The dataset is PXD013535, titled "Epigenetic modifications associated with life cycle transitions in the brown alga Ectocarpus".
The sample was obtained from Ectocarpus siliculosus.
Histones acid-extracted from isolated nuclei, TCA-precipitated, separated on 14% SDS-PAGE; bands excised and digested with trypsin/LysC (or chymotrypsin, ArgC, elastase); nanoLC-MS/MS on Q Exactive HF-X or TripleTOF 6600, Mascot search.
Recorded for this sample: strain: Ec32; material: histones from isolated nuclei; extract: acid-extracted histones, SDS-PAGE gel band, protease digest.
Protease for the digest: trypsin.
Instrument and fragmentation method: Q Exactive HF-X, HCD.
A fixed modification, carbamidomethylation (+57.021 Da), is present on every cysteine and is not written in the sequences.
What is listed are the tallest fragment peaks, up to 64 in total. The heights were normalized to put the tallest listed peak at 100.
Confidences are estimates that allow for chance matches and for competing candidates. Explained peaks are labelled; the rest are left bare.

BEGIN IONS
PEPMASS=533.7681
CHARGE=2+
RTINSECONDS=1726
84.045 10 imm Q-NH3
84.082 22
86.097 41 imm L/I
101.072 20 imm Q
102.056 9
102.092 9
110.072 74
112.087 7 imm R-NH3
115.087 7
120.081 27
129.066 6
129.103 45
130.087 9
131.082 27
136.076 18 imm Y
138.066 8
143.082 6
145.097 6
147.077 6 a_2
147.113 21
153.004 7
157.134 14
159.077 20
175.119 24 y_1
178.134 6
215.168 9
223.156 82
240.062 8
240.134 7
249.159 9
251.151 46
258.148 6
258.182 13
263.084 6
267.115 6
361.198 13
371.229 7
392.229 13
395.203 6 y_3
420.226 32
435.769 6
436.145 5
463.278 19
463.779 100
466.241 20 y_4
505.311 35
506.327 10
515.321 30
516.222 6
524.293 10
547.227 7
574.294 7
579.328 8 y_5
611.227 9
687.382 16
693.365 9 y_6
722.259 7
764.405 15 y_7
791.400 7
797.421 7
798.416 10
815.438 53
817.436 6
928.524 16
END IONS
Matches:
1) SSQANIAGYR [high, 90%]
Modifications: none | Chemical formula: C44H71N15O16 | Monoisotopic mass: 1065.5203 Da | Precursor mass error: +1.2 ppm | Neutral mass: 1065.522 Da | Specificity: one end was not made by the enzyme